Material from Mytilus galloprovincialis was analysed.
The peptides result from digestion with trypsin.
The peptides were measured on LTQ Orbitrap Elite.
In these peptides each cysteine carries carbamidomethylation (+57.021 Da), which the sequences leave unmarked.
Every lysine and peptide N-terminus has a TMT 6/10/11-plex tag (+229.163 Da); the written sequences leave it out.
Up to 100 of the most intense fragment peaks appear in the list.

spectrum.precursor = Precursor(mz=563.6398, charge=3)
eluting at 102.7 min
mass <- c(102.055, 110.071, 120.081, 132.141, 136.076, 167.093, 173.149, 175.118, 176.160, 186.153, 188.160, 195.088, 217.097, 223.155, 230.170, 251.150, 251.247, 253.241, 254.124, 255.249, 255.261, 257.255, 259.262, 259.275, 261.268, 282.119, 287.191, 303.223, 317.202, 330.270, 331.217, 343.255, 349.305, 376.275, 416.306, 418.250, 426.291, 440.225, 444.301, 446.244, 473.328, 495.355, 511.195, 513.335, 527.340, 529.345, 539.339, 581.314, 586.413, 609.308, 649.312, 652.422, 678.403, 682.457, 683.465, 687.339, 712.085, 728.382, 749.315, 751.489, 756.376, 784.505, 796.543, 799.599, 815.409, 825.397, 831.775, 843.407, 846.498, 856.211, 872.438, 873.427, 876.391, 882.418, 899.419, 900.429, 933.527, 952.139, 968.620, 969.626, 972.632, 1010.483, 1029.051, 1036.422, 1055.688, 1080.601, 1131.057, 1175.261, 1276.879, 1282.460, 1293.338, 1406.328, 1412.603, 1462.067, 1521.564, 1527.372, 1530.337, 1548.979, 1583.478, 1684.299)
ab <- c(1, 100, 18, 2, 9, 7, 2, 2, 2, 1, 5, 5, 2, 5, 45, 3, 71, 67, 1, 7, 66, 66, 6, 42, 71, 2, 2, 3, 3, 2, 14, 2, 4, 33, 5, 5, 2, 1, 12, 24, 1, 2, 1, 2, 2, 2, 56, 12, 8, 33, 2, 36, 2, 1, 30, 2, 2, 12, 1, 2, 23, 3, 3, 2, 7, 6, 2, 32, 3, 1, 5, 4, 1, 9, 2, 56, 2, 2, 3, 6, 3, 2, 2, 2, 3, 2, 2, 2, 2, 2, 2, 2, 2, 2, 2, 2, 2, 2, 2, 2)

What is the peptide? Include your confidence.
SEYFSGHLYK (confidence 99%)

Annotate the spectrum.
102.06: imm. E | 110.07: imm. H | 120.08: imm. F | 136.08: imm. Y | 167.09: internal GH-CO | 195.09: internal GH | 223.16: internal HL-CO | 230.17: whole tag | 251.15: internal HL | 282.12: internal SGH | 317.20: b1+ | 376.28: y1+ | 418.25: a2+ | 446.24: b2+ | 539.34: y2+ | 581.31: a3+ | 609.31: b3+ | 652.42: y3+ | 728.38: a4+ | 756.38: b4+ | 815.41: a5+ | 825.40: b5-H2O+ | 843.41: b5+ | 846.50: y5+ | 872.44: a6+ | 882.42: b6-H2O+ | 900.43: b6+ | 933.53: y6+ | 1080.60: y7+